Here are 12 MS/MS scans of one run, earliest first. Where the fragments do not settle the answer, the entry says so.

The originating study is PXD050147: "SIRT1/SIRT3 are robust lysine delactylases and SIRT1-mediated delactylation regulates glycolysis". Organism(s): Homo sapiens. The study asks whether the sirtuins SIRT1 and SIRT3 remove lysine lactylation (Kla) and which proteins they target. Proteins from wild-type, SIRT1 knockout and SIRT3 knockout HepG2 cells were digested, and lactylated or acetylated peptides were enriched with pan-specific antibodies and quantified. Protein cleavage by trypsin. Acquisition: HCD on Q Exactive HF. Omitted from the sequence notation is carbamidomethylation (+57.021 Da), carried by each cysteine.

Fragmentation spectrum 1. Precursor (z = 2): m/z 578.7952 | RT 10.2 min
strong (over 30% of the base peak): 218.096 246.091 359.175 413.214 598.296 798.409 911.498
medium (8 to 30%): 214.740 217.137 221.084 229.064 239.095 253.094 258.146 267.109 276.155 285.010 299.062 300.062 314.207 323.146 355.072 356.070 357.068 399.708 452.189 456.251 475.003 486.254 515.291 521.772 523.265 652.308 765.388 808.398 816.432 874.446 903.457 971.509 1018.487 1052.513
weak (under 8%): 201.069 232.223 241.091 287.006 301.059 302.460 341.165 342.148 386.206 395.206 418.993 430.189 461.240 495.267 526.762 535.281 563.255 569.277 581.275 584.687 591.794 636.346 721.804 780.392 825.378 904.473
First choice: NMLK[Lactyl]GQHEK (75%)
What each peak is: 276.155: y2, 413.214: y3, 598.296: y5, 798.409: y6, 399.708: y6++, 911.498: y7, 456.251: y7++, 521.772: y8++, 246.091: b2, 359.175: b3, 258.146: y2-H2O, 395.206: y3-H2O, 523.265: y4-H2O, 581.275: y5-NH3, 780.392: y6-H2O, 229.064: b2-NH3, 341.165: b3-H2O, 342.148: b3-NH3, 218.096: a2, 267.109: int HE, 314.207: int LK[Lactyl], 323.146: int GQH, 386.206: int K[Lactyl]GQ, 452.189: int GQHE

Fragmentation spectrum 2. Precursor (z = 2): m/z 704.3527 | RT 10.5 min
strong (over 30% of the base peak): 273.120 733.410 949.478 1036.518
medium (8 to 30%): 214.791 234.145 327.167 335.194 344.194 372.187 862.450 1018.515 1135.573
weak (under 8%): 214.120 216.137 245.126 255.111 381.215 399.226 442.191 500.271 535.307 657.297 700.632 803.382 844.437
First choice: TGNVSSEPTK[Lactyl]TSK (90%)
Monoisotopic mass: 1406.6889 Da
What each peak is: 234.145: y2, 335.194: y3, 535.307: y4, 733.410: y6, 862.450: y7, 949.478: y8, 1036.518: y9, 1135.573: y10, 273.120: b3, 372.187: b4, 216.137: y2-H2O, 844.437: y7-H2O, 1018.515: y9-H2O, 255.111: b3-H2O, 442.191: b5-NH3, 245.126: a3, 344.194: a4, 214.120: int NV, 381.215: int PTK[Lactyl]-H2O, 399.226: int PTK[Lactyl], 500.271: int PTK[Lactyl]T

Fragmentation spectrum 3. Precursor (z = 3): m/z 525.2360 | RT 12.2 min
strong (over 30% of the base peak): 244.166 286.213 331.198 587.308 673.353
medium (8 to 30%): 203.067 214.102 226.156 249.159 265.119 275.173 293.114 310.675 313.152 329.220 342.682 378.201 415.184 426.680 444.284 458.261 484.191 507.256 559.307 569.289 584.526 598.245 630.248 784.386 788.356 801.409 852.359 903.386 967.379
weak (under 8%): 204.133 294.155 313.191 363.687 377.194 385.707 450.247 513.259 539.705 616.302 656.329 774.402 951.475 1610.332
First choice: K[Lactyl]IYEDGDDDM[Oxidation]KR with an M+1 precursor (40%)
What each peak is: 450.247: y3, 852.359: y7, 426.680: y7++, 967.379: y8, 484.191: y8++, 630.248: y10++, 616.302: y5-CH4SO, 788.356: y7-CH4SO, 903.386: y8-CH4SO, 539.705: y9-H2O++, 598.245: y10-CH4SO++, 286.213: a2

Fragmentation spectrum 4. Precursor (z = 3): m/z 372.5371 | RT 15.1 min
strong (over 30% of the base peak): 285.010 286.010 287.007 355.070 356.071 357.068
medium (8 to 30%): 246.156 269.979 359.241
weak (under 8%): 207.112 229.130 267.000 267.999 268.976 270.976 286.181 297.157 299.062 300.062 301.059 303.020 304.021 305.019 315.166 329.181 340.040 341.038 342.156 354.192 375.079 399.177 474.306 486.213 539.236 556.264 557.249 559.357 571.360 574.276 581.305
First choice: FGHGSAK[Lactyl]LAR (40%)
What each peak is: 246.156: y2, 359.241: y3, 559.357: y4, 342.156: b3, 399.177: b4, 486.213: b5, 557.249: b6, 229.130: y2-NH3, 539.236: b6-H2O

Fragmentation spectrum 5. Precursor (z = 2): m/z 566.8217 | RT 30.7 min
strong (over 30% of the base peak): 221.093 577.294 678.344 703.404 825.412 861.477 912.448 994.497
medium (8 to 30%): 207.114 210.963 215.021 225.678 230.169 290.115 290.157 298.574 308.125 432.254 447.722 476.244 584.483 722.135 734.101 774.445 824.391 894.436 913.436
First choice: SAISAAK[Lactyl]TGVR (40%)
What each peak is: 432.254: y4, 703.404: y6, 774.445: y7, 861.477: y8

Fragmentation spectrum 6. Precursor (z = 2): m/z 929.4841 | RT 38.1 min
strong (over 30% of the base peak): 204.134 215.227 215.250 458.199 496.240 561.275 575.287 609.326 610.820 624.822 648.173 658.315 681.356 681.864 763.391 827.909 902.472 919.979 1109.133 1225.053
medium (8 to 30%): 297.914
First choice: GREDSLPK[Lactyl]GHVIYEGK with an M+1 precursor (40%)
What each peak is: 204.134: y2, 496.240: y4, 609.326: y5, 902.472: y8, 458.199: b4, 658.315: b6, 575.287: b10++, 624.822: b11++, 681.356: b12++, 919.979: precursor-H2O++, 681.864: b12++ iso1

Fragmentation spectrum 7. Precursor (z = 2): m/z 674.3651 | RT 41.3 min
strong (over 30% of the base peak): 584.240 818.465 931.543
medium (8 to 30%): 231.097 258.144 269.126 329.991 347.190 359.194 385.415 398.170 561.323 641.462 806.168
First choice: AGGTEIGK[Lactyl]TLAEK with an M+1 precursor (40%)
What each peak is: 347.190: y3, 561.323: y5, 818.465: y7, 931.543: y8, 258.144: y2-H2O, 269.126: b4-H2O, 398.170: b5-H2O, 231.097: int TE, 359.194: int GK[Lactyl]T

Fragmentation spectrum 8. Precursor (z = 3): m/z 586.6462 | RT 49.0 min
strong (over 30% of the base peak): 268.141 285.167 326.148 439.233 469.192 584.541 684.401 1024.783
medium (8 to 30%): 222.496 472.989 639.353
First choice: QRPGK[Lactyl]M[Oxidation]TWPNNIVK with an M+1 precursor (40%)
What each peak is: 684.401: y6, 285.167: b2, 439.233: b4, 639.353: b5, 268.141: b2-NH3, 326.148: int PNN

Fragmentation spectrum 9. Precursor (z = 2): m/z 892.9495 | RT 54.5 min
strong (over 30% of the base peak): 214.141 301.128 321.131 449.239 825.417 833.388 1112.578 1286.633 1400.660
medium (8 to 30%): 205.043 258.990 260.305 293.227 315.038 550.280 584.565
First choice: VVWNSSSK[Lactyl]FQTSSQK (40%)
What each peak is: 449.239: y4, 550.280: y5, 825.417: y7, 1112.578: y9, 1286.633: y11, 1400.660: y12

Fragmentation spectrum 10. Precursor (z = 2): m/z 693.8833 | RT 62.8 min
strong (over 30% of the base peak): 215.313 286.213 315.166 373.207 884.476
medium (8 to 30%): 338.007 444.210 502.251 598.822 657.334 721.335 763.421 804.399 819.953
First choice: NK[Lactyl]ETLIIEPEK with an M+1 precursor (40%)
What each peak is: 373.207: y3, 502.251: y4, 315.166: b2, 444.210: b3

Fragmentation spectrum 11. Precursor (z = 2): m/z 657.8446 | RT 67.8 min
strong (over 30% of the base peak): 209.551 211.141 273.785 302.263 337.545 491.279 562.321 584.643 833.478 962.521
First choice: GFFEGTIASK[Lactyl]GK with an M+1 precursor (40%)
What each peak is: 491.279: y4, 562.321: y5, 833.478: y8, 962.521: y9

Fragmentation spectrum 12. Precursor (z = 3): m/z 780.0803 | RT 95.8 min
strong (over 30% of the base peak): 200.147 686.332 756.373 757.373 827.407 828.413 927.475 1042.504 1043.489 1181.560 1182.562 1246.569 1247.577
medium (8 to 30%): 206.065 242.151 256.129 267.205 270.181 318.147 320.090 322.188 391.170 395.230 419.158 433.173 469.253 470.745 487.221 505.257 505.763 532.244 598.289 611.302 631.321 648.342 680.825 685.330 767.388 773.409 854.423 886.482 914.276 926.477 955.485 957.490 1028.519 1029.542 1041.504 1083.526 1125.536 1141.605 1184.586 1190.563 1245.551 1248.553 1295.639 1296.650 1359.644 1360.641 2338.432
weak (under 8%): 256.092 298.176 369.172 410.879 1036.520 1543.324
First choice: K[Lactyl]KESDLPSAILQTSGVSEFTK with an M+1 precursor (65%) or KK[Lactyl]ESDLPSAILQTSGVSEFTK with an M+1 precursor (10%)
These differ only in where the modification sits.
What each peak is under the best match: 395.230: y3, 611.302: y5, 767.388: y7, 854.423: y8, 955.485: y9, 1083.526: y10, 773.409: b6, 957.490: b8, 1028.519: b9, 1141.605: b10, 756.373: b6-NH3, 505.763: b9-H2O++, 1036.520: b19-H2O++, 757.373: b6-NH3 iso1